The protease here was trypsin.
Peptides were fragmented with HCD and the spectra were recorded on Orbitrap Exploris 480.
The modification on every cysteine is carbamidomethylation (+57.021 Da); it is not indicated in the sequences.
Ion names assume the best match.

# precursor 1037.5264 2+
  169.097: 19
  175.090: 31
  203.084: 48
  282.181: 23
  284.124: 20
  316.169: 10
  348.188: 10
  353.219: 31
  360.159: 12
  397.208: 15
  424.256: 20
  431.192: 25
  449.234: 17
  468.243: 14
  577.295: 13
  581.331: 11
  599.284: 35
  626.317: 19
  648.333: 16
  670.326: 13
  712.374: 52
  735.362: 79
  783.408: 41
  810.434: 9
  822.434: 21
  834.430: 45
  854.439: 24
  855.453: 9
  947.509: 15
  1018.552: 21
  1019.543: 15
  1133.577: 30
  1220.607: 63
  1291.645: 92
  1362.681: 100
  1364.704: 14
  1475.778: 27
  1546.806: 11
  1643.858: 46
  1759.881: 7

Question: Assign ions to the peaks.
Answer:
m/z 348.188: y4
m/z 449.234: y5 +T
m/z 577.295: y6 +Q
m/z 648.333: y7 +A
m/z 735.362: y8 +S
m/z 834.430: y9 +V
m/z 947.509: y10 +L
m/z 1018.552: y11 +A
m/z 1133.577: y12 +D
m/z 1220.607: y13 +S
m/z 1291.645: y14 +A
m/z 1362.681: y15 +A
m/z 1475.778: y16 +L
m/z 1546.806: y17 +A
m/z 1643.858: y18 +P
m/z 822.434: y18++
m/z 203.084: b2 +AM
m/z 316.169: b3 +L
m/z 431.192: b4 +D
m/z 599.284: b6 +PA
m/z 712.374: b7 +L
m/z 783.408: b8 +A
m/z 854.439: b9 +A
m/z 175.090: a2
m/z 169.097: internal PA
m/z 282.181: internal PAL
m/z 284.124: internal DPA
m/z 353.219: internal PALA
m/z 360.159: internal MLD
m/z 397.208: internal LDPA
m/z 424.256: internal PALAA

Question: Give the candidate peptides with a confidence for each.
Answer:
1. AMLDPALAASDALVSAQTGSGK (prob. 99%)

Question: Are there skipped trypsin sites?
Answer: None were missed.

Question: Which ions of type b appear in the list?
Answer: b2, b3, b4, b6, b7, b8 and b9.

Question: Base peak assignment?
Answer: What appears at m/z 1362.681 is y15, namely the last 15 residues (AASDALVSAQTGSGK), charge 1+.